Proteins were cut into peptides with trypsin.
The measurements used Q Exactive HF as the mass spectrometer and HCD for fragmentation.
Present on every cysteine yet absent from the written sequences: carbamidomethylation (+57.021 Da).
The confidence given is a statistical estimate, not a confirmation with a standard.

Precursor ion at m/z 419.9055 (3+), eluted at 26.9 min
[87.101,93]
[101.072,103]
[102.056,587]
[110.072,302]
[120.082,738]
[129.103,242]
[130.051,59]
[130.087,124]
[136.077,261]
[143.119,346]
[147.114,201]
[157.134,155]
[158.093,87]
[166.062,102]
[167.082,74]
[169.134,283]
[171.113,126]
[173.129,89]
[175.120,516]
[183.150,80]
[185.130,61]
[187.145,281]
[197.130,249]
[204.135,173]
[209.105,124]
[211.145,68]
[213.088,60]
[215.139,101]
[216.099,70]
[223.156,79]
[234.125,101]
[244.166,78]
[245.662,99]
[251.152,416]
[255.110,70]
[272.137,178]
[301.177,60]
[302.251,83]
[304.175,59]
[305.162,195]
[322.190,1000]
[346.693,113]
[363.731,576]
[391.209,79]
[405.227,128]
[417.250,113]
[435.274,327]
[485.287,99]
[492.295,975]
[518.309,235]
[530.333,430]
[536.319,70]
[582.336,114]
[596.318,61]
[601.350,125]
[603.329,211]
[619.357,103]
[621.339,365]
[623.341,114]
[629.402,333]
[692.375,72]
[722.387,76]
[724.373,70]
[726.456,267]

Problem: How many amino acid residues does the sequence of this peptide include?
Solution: Residue count: 11.

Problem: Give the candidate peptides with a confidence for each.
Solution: LHALTTEGIFR, probability 99%

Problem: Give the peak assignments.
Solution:
y1: 175.12
y4: 492.30
y5: 621.34
y6: 722.39
b2: 251.15
b3: 322.19
b4: 435.27
b5: 536.32
y1-NH3: 158.09
y2-NH3: 305.16
y5-H2O: 603.33
b3-H2O: 304.18
b5-H2O: 518.31
b6-H2O: 619.36
a2: 223.16
internal GI-CO: 143.12
internal AL-CO: 157.13
internal GI: 171.11
internal AL: 185.13
internal LT-CO: 187.15
internal LT-H2O: 197.13
internal HA: 209.11
internal LT: 215.14
imm(E): 102.06
imm(H): 110.07
imm(F): 120.08

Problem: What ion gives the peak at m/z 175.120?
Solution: m/z 175.120 = y1; the last residue (R), charge 1+.

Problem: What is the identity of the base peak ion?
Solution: Identity of m/z 322.190: b3 - the first 3 residues (LHA), charge 1+.

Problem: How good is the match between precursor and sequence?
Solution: theoretical_mz=419.9032; error=+5.5 ppm.